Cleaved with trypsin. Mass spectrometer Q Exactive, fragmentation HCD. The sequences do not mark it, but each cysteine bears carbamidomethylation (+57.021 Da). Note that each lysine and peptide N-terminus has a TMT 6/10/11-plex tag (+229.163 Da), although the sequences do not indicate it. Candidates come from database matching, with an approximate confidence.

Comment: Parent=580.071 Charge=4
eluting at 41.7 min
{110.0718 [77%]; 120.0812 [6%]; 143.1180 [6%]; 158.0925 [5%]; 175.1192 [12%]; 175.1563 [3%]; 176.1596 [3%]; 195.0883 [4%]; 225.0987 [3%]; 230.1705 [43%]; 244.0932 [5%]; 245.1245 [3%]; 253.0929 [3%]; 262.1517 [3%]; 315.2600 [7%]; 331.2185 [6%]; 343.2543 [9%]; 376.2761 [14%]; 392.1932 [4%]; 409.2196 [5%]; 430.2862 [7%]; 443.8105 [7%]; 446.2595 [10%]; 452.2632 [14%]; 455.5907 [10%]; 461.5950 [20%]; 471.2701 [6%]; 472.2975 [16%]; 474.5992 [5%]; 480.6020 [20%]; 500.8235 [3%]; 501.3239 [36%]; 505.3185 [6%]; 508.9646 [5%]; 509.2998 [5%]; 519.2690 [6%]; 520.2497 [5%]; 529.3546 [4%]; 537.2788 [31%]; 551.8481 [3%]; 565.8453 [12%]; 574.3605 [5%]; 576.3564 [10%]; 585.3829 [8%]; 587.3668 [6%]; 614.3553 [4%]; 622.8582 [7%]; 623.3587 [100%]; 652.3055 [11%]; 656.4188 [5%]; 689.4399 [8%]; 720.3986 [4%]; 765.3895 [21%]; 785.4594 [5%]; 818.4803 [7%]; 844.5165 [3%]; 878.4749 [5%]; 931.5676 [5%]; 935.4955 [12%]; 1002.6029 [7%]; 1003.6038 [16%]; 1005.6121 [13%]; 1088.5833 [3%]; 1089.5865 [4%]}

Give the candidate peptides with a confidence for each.
TVVKDEDHGILDQFSR 0.99

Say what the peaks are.
110.0718 imm. H, 120.0812 imm. F, 158.0925 y1-NH3, 175.1192 y1, 195.0883 HG internal, 225.0987 DH-CO internal, 230.1705 cleaved tag, 244.0932 DQ internal, 245.1245 y2-NH3, 253.0929 DH internal, 262.1517 y2, 331.2185 b1, 392.1932 y3-NH3, 409.2196 y3, 430.2862 b2, 443.8105 b4 2+, 461.5950 b8 3+, 480.6020 b9 3+, 501.3239 b5 2+, 519.2690 y4-H2O, 520.2497 y4-NH3, 529.3546 b3, 537.2788 y4, 565.8453 b6 2+, 614.3553 b7-H2O 2+, 623.3587 b7 2+, 652.3055 y5, 720.3986 b9 2+, 765.3895 y6, 878.4749 y7, 935.4955 y8

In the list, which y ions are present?
y1, y2, y3, y4, y5, y6, y7 and y8.

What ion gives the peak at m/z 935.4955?
The ion observed at m/z 935.4955 is y8. It represents the last 8 residues (GILDQFSR), charge 1+.

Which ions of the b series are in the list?
b1, b2, b3, b4, b5, b6, b7, b8 and b9.